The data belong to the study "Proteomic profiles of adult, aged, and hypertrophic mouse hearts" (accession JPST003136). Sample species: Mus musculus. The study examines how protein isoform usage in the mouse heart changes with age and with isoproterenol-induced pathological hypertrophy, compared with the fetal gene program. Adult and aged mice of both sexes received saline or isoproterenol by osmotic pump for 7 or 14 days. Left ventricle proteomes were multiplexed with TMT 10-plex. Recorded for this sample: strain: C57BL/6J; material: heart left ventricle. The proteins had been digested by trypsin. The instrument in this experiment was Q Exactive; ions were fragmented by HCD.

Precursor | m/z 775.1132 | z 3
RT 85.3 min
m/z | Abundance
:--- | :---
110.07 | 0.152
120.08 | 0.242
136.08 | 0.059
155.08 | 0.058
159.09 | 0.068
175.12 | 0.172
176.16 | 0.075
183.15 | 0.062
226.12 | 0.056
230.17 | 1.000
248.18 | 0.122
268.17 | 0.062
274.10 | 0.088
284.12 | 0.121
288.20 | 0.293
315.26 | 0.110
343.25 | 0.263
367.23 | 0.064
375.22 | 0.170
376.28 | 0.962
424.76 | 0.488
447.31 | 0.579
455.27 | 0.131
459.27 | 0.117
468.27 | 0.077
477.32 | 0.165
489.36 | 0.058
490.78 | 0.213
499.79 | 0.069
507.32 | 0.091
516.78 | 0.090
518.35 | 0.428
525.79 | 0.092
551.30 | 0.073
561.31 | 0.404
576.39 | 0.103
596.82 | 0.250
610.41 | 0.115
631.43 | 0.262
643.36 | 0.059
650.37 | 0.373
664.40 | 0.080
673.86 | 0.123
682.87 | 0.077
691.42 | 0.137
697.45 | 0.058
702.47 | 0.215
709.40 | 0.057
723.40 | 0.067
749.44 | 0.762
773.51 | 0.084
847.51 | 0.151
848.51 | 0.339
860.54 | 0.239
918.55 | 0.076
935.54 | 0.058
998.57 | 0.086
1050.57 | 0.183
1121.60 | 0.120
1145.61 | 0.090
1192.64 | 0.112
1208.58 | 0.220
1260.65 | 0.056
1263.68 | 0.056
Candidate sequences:
- (tmt)-YSAVVVSDAAATVSAALAAK(tmt) 0.99
Modified residues: a TMT 6/10/11-plex tag on the N-terminus and a TMT 6/10/11-plex tag on K20
Chemical formula: C98[13C]8H177N23[15N]2O32
Error: -1.0 ppm
Bonds covered: 16 of 19
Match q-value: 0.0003
Source protein: ENH isoform 1e (Pdlim5, D9J302)
Protein positions: 265-284
Order not fixed by the main ion series: Y1-A3, T12-V13
Assignments:
mz,ion
230.17,intact tag
376.28,y1
749.44,b5
447.31,y2
518.35,y3
650.37,b4
848.51,b6
631.43,y4
860.54,y7
702.47,y5
1050.57,b8
1121.60,b9
1192.64,b10
274.10,SDA internal
773.51,y6
551.30,b3
136.08,imm. Y
935.54,b7
1263.68,b11